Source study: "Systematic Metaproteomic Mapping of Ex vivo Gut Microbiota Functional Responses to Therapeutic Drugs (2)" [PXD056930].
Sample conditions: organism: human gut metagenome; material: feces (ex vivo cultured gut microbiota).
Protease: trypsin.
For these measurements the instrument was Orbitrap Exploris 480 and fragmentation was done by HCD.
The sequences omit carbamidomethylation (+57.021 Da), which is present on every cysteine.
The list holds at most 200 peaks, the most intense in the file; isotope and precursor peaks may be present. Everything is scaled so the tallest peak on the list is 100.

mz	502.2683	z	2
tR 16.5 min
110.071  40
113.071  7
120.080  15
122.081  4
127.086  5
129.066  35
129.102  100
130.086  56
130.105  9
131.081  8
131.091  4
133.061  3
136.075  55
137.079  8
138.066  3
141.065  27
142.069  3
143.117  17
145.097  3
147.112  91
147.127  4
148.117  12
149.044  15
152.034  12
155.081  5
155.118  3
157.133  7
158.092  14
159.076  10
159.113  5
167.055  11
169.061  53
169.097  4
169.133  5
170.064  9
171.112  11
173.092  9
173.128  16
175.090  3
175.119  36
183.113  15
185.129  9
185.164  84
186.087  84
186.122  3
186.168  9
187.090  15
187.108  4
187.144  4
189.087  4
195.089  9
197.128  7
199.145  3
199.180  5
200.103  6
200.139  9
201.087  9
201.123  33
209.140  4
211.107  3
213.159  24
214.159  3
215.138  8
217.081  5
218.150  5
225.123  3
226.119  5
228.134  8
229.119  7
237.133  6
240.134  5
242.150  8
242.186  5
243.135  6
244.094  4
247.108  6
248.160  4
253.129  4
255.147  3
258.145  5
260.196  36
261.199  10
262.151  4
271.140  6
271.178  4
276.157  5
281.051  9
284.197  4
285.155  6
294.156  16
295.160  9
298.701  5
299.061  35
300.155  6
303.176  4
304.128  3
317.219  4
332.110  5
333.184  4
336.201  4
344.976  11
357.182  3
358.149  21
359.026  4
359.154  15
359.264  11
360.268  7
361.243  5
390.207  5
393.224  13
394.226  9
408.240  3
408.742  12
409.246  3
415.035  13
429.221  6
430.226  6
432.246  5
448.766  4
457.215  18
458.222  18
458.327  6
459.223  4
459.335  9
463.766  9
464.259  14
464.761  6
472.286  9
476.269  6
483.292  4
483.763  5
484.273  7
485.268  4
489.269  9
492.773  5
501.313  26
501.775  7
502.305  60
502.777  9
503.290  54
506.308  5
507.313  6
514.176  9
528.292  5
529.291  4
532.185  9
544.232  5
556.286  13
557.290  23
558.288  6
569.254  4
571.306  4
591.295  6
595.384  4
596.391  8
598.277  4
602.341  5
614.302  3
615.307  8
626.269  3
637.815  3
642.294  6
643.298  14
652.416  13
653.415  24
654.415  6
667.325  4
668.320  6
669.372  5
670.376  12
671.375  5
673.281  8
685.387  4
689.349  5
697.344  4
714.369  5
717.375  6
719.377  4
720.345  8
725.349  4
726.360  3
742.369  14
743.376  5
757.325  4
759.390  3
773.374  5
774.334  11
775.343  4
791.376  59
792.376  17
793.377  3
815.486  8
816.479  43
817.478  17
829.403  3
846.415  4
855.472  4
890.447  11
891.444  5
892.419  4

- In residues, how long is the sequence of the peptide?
  9 residues in total.

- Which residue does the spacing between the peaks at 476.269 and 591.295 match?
  Gap: 115.026 | Match: aspartate (D) | Residue mass: 115.027

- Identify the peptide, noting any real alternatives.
  LVAEDDTIK
How sure: firm, 99%

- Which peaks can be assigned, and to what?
  129.102 is y1-H2O, 130.086 is y1-NH3, 130.105 is y1-H2O isotope, 131.091 is y1-NH3 isotope, 147.112 is y1, 148.117 is y1 isotope, 185.164 is a2, 186.168 is a2 isotope, 213.159 is b2, 242.186 is y2-H2O, 260.196 is y2, 261.199 is y2 isotope, 284.197 is b3, 300.155 is internal-VAE, 332.110 is internal-DDT, 361.243 is y3, 476.269 is y4, 591.295 is y5, 643.298 is b6, 720.345 is y6, 773.374 is y7-H2O, 791.376 is y7, 792.376 is y7 isotope, 793.377 is y7 2nd isotope, 890.447 is y8, 891.444 is y8 isotope